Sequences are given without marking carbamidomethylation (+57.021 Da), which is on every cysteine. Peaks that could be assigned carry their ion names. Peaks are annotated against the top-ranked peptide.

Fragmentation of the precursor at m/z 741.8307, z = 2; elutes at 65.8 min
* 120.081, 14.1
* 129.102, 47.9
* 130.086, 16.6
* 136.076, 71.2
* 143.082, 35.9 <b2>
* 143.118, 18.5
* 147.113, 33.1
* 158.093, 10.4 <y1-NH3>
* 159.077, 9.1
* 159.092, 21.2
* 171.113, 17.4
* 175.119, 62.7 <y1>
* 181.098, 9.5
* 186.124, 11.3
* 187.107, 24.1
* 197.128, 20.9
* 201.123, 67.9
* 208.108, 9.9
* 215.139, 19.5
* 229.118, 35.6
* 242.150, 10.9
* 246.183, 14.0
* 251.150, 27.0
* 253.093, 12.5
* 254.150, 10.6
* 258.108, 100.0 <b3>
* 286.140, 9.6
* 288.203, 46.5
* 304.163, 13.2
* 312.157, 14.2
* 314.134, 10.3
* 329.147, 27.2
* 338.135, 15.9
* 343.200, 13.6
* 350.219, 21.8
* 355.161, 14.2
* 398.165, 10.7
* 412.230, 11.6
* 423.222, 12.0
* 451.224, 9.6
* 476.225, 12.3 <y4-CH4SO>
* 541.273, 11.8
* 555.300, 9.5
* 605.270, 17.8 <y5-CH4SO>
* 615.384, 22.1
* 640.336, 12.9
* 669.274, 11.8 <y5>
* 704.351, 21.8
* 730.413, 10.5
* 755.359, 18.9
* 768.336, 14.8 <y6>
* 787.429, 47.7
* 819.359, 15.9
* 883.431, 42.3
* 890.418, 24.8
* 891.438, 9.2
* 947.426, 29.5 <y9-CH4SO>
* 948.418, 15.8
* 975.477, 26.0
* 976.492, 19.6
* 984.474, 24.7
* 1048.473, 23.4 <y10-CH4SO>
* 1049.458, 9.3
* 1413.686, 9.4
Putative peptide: AADLTGADVEAM(ox)M(ox)R (very likely)
Monoisotopic mass: 1481.6490 Da; Precursor error: -1.5 ppm; Cleavages seen: 5 of 13; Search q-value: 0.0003; Neutral mass: 1481.647 Da

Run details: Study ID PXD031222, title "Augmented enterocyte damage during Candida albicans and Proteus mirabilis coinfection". The study covers Candida albicans and Proteus mirabilis HI4320. Conditions of this sample: strain: HI4320; medium: KBM cell culture medium; treatment: none (unconditioned medium); time: 5 h. The enzyme used for digestion was trypsin. Measurements were performed with Q Exactive HF as the instrument.